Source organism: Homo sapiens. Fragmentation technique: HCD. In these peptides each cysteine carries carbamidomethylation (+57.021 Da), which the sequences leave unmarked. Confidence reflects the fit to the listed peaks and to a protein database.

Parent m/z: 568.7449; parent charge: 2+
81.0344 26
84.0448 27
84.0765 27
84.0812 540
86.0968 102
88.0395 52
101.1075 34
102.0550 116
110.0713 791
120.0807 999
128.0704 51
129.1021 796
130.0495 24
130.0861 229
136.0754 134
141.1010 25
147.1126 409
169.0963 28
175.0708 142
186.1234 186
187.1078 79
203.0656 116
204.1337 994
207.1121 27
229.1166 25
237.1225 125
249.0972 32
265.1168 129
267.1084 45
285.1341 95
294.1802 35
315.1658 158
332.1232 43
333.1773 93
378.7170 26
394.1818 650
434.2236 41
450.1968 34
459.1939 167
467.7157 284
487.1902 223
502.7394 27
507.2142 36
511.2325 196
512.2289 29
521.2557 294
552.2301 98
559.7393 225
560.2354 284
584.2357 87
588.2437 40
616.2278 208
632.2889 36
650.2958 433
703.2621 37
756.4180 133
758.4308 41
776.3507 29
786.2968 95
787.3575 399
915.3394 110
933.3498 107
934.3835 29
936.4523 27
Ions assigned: 147.11 [y1] | 204.13 [y2] | 333.18 [y3] | 434.22 [y4] | 521.26 [y5] | 650.30 [y6] | 787.36 [y7] | 394.18 [y7^2+] | 467.72 [y8^2+] | 511.23 [y9^2+] | 203.07 [b2] | 487.19 [b4] | 616.23 [b5] | 703.26 [b6] | 933.35 [b8] | 129.10 [y1-18] | 130.09 [y1-17] | 186.12 [y2-18] | 187.11 [y2-17] | 315.17 [y3-18] | 632.29 [y6-18] | 332.12 [b3-18] | 786.30 [b7-18] | 915.34 [b8-18] | 88.04 [a1] | 175.07 [a2] | 459.19 [a4] | 588.24 [a5] | 559.74 [precursor-18^2+] | 560.24 [precursor-17^2+] | 249.10 [internal HE-18] | 267.11 [internal HE] | 285.13 [internal FH] | 84.04 [imm E-18] | 84.08 [imm K-17] | 101.11 [imm K] | 102.06 [imm E] | 110.07 [imm H] | 120.08 [imm F]
Top candidate: DSFHESTEGK, very strong, 99%
Modified residues: none
Theoretical neutral mass: 1135.4782 Da
Backbone bonds with an ion: 9 of 9
Source protein: U4/U6 small nuclear ribonucleoprotein Prp31 (PRPF31, Q8WWY3)
Location: 306-315
Species: Homo sapiens
Residues the ladder does not order: none